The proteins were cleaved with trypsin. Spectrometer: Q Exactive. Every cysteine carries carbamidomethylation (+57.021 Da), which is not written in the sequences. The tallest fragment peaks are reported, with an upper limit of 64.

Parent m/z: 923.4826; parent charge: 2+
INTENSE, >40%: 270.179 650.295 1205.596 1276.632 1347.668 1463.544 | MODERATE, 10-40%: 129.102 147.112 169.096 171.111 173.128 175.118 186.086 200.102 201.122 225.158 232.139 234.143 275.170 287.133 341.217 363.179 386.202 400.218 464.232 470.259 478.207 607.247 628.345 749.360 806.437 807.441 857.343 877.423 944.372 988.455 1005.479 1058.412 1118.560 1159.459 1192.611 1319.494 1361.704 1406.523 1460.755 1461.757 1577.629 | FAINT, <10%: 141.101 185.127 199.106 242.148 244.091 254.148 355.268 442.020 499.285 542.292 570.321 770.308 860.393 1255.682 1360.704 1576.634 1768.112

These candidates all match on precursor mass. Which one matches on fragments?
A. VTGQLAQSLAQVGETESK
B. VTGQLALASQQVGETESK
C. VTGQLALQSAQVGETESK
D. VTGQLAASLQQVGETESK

D
Series b and y, matched ions: 13 for A, 14 for B, 13 for C and 16 for D.

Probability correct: 99%
Annotated peaks: 147.112 y1, 234.143 y2, 464.232 y4, 650.295 y6, 749.360 y7, 877.423 y8, 1005.479 y9, 1118.560 y10, 1205.596 y11, 1276.632 y12, 1347.668 y13, 1460.755 y14, 201.122 b2, 386.202 b4, 499.285 b5, 570.321 b6, 129.102 y1-H2O, 860.393 y8-NH3, 988.455 y9-NH3, 173.128 a2, 287.133 int TGQ, 400.218 int TGQL
Likely co-fragmented peptide: AQENWESTEEVTPAPTSTPAPAPPKE, charge 3, m/z 922.10; its peaks: 200.102 b2, 470.259 y4, 806.437 y8, 1192.611 y12, 1360.704 y14, 1461.757 y15